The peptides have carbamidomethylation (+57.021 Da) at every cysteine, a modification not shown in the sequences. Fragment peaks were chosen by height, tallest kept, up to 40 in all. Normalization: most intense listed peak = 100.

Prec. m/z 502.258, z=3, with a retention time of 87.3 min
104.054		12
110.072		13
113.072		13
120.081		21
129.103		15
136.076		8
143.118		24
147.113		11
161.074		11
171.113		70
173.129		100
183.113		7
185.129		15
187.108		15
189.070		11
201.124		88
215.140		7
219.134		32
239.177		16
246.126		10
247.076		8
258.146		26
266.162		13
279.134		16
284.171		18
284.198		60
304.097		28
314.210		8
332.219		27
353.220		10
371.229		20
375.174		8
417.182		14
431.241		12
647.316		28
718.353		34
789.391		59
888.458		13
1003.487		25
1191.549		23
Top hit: ISIGMDVAASEFHK
Certainty: secure, 99%
Modifications: none
Chemical formula: C66H105N17O21S
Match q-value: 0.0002
Observed mass: 1503.752 Da
Fragment matches: immonium M = 104.05, immonium H = 110.07, immonium F = 120.08, y1-18 = 129.10, int. IG-28 = 143.12, y1 = 147.11, int. GM-28 = 161.07, int. IG = 171.11, a2 = 173.13, b2-18 = 183.11, int. GM = 189.07, b2 = 201.12, int. MD = 247.08, int. SIG = 258.15, y2-18 = 266.16, y2 = 284.17, int. GMD = 304.10, b3 = 314.21, b4-18 = 353.22, b4 = 371.23, int. IGMD = 417.18, y3 = 431.24, y5 = 647.32, y6 = 718.35, y7 = 789.39, y8 = 888.46, y9 = 1003.49, y11 = 1191.55

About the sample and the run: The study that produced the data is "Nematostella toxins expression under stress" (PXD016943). Sample species: Nematostella vectensis. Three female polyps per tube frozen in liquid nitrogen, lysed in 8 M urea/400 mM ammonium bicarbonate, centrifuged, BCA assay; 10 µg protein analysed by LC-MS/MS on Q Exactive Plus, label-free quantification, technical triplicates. Sample conditions: material: whole polyps (3 females pooled); strain: North Carolina population; treatment: control (20 °C, normal conditions). Protease: trypsin. Fragmentation was done with HCD.